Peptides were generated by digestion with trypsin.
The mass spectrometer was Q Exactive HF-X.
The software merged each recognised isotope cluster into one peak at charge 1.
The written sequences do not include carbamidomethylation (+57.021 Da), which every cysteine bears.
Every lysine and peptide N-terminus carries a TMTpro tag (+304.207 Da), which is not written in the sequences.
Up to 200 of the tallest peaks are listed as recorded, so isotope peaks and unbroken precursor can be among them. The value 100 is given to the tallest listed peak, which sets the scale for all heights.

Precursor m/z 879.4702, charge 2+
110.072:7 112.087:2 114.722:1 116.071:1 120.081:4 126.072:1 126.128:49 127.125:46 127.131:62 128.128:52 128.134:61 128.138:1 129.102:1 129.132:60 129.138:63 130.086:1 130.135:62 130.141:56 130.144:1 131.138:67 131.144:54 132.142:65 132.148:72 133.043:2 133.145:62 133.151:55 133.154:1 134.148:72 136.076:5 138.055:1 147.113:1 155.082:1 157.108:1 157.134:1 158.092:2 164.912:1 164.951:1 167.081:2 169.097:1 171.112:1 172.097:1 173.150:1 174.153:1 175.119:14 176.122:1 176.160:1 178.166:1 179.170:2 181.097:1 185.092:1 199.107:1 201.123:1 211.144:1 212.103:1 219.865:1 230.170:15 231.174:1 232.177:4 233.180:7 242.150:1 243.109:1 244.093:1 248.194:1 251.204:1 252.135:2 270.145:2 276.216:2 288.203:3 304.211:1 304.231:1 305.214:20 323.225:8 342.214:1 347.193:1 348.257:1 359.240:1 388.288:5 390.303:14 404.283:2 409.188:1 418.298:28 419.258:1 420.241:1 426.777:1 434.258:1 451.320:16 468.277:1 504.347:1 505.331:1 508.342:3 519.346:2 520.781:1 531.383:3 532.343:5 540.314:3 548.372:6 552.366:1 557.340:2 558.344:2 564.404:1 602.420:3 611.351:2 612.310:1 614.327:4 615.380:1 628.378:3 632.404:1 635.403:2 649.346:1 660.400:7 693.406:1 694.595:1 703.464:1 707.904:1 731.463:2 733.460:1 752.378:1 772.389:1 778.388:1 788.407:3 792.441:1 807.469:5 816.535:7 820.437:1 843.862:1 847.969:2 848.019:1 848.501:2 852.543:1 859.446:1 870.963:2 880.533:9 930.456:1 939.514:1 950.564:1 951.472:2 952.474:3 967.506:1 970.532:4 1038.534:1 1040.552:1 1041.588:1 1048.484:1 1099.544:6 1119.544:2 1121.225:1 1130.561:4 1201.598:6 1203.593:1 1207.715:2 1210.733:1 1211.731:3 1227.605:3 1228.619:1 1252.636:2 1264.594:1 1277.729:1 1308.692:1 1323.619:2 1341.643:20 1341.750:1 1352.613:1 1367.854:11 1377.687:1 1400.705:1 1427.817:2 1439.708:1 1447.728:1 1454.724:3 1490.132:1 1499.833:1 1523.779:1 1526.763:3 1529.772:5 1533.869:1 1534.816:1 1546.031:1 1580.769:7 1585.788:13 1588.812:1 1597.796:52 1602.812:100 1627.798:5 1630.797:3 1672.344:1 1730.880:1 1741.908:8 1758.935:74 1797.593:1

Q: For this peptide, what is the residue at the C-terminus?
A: The residue is arginine (R).

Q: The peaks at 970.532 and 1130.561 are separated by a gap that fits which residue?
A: For a gap of 160.029, the match is cysteine (C) with carbamidomethylation, with residue mass 160.031.

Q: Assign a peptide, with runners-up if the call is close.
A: {"INQFYCAPTALR": 0.99}

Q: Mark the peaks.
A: 112.087 R-17 immonium | 120.081 F immonium | 126.128 reporter ion | 127.125 reporter ion | 127.131 reporter ion | 128.128 reporter ion | 128.134 reporter ion | 128.138 reporter ion | 129.132 reporter ion | 129.138 reporter ion | 130.135 reporter ion | 130.141 reporter ion | 130.144 reporter ion | 131.138 reporter ion | 131.144 reporter ion | 132.142 reporter ion | 132.148 reporter ion | 133.043 C(cam) immonium | 133.145 reporter ion | 133.151 reporter ion | 133.154 reporter ion | 134.148 reporter ion | 136.076 Y immonium | 157.108 y1-18 | 158.092 y1-17 | 175.119 y1 | 176.122 y1 isotope | 288.203 y2 | 305.214 intact tag | 342.214 y3-17 | 359.240 y3 | 390.303 a1 | 418.298 b1 | 504.347 a2 | 532.343 b2 | 540.314 y5-17 | 557.340 y5 | 611.351 y6-17 | 628.378 y6 | 632.404 a3 | 660.400 b3 | 788.407 y7 | 807.469 b4 | 870.963 p-17^2 | 951.472 y8 | 970.532 b5 | 1130.561 b6 | 1201.598 b7 | 1323.619 y11-17

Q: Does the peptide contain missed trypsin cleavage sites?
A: No missed cleavages.

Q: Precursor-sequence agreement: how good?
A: Calculation gives m/z 879.4700, hence an error of +0.2 ppm.

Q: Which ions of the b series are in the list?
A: b1, b2, b3, b4, b5, b6 and b7.